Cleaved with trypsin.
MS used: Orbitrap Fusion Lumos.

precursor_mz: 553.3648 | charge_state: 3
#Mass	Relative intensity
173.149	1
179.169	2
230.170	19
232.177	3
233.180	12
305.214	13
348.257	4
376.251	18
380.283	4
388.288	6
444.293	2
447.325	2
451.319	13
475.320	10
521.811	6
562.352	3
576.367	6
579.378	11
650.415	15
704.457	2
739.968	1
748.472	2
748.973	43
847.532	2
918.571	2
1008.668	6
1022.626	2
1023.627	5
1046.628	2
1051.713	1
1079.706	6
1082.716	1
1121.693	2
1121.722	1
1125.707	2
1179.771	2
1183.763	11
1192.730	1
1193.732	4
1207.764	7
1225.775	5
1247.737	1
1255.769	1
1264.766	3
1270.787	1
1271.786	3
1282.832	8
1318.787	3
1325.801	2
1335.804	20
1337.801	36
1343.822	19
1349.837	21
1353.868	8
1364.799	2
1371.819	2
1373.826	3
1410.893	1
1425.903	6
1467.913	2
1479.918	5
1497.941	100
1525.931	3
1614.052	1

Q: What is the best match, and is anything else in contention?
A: [TMTpro]-AVTK[TMTpro]AQK[TMTpro]
Match confidence: 0.99

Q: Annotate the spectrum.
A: 305.214 = intact tag, 348.257 = a1, 376.251 = b1, 447.325 = a2, 451.319 = y1, 475.320 = b2, 562.352 = y2-NH3, 576.367 = b3, 579.378 = y2, 650.415 = y3, 1008.668 = b4, 1051.713 = a5, 1079.706 = b5, 1082.716 = y4, 1179.771 = a6, 1183.763 = y5, 1207.764 = b6, 1282.832 = y6

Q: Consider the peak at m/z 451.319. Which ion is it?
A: m/z 451.319 is identified as y1, representing the last residue (K), charge 1+.